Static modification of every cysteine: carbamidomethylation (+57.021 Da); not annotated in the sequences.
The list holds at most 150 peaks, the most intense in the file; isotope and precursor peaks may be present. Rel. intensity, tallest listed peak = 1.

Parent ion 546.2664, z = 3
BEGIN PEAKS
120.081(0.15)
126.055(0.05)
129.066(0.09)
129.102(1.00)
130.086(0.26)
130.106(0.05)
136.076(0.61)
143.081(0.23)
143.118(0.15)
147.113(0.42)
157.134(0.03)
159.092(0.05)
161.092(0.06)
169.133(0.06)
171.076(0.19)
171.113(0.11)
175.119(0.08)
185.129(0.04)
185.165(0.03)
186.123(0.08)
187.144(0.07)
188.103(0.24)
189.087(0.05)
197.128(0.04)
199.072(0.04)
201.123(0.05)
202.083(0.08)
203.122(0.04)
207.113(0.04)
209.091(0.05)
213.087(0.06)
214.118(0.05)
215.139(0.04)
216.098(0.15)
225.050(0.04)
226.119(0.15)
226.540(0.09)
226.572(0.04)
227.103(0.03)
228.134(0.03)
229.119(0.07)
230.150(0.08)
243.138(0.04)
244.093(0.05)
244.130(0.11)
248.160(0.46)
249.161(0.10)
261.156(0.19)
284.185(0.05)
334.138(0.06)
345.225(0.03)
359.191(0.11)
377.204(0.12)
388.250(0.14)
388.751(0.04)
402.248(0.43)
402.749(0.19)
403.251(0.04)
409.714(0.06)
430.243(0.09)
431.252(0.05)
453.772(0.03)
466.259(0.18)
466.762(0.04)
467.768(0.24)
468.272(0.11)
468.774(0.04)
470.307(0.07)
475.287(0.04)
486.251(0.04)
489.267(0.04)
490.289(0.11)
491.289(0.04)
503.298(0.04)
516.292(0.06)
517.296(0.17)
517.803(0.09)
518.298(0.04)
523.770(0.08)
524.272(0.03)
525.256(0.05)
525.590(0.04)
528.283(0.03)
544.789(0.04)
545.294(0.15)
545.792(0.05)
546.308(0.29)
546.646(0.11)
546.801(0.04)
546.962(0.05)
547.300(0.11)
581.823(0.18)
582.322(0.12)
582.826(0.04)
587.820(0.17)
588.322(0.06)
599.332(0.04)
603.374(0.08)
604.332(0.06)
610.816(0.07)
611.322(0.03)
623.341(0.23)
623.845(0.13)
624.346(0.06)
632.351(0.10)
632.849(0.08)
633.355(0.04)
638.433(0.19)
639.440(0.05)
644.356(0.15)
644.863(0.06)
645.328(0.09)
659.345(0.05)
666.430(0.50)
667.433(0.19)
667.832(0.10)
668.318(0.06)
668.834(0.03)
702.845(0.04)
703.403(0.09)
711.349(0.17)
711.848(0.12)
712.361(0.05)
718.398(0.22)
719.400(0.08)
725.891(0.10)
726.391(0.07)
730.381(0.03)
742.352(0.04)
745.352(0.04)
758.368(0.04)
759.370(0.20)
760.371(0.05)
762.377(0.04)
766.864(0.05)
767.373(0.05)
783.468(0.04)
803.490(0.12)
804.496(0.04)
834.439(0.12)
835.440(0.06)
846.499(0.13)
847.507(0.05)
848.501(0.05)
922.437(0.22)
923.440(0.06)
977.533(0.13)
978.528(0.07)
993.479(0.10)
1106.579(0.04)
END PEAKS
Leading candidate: NTSNNEMKDLLETK
Confidence in the match: almost certain
Modifications: none
Monoisotopic mass: 1635.7774 Da
Share of listed intensity explained: 29%
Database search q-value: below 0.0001
Protein match: S-layer protein (Ferpe_1923, H9UEM9)
Position in protein: 238-251
Specificity: one end was not made by the enzyme
Order taken from the database: N1-T2
Explained peaks: [(129.102, "y1-H2O"), (130.086, "y1-NH3"), (130.106, "y1-H2O isotope"), (147.113, "y1"), (188.103, "a2"), (199.072, "b2-NH3"), (216.098, "b2"), (230.150, "y2-H2O"), (248.160, "y2"), (249.161, "y2 isotope"), (359.191, "y3-H2O"), (377.204, "y3"), (489.267, "y8 2+"), (490.289, "y4"), (491.289, "y4 isotope"), (603.374, "y5"), (610.816, "y10 2+"), (611.322, "y10 2+ isotope"), (667.832, "y11 2+"), (702.845, "y12-NH3 2+"), (711.349, "y12 2+"), (711.848, "y12 2+ isotope"), (718.398, "y6"), (719.400, "y6 isotope"), (846.499, "y7"), (847.507, "y7 isotope"), (977.533, "y8"), (978.528, "y8 isotope"), (1106.579, "y9")]

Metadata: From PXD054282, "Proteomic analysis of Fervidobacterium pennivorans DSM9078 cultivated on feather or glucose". Sample species: Fervidobacterium pennivorans DSM 9078. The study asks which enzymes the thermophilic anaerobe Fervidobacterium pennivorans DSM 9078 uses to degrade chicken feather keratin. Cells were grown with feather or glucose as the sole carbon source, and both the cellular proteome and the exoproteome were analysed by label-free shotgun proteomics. Experimental condition: strain: DSM 9078; genome: CP003260. Protein digestion was performed with trypsin. Analysis was carried out on Orbitrap Exploris 480.